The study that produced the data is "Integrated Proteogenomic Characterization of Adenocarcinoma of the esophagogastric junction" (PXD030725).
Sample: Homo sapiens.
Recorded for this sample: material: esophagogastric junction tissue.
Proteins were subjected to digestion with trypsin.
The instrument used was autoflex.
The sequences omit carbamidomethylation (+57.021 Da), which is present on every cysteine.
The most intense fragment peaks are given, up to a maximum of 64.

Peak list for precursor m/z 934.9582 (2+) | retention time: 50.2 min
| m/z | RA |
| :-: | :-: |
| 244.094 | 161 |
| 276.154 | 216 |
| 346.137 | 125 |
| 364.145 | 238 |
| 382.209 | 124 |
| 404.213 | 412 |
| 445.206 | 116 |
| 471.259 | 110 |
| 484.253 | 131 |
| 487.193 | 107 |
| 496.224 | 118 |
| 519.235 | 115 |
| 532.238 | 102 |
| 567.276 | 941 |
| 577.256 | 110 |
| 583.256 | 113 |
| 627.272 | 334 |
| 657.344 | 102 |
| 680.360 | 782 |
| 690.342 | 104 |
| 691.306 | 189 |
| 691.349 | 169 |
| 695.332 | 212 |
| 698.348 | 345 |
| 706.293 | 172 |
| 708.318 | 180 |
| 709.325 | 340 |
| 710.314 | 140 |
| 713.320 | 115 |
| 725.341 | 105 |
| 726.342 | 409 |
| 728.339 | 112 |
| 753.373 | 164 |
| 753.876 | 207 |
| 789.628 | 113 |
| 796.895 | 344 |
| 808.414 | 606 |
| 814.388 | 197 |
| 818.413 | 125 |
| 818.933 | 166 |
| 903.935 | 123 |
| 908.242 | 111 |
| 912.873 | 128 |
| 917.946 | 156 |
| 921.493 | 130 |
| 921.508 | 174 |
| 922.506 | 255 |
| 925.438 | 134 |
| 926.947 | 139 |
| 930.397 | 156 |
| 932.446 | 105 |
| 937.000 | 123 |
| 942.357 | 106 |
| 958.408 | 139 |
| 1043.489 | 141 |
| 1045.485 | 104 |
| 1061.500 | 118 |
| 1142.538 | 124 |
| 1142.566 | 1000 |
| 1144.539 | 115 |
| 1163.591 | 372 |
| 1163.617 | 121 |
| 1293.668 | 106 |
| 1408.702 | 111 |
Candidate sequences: {"EFSVNENQLQLYQEK": "99%"}
Molecular formula: C82H125N21O29 | Monoisotopic mass: 1867.8952 Da | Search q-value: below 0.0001 | Species: Homo sapiens
Matched peaks: 276.154 [y2], 346.137 [b3-H2O], 364.145 [b3], 404.213 [y3], 445.206 [b4-H2O], 567.276 [y4], 577.256 [b5], 680.360 [y5], 695.332 [y11-NH3(2+)], 706.293 [b6], 753.373 [y12(2+)], 753.876 [y12(2+)+i], 796.895 [y13(2+)], 808.414 [y6], 921.508 [y7], 930.397 [b8-H2O], 1043.489 [b9-H2O], 1061.500 [b9], 1163.617 [y9]
Another precursor seems to contribute: YYSVNVPIQDGIQDEK (2+), giving 519.235 [y4], 627.272 [b5], 726.342 [b6], 1142.566 [y10]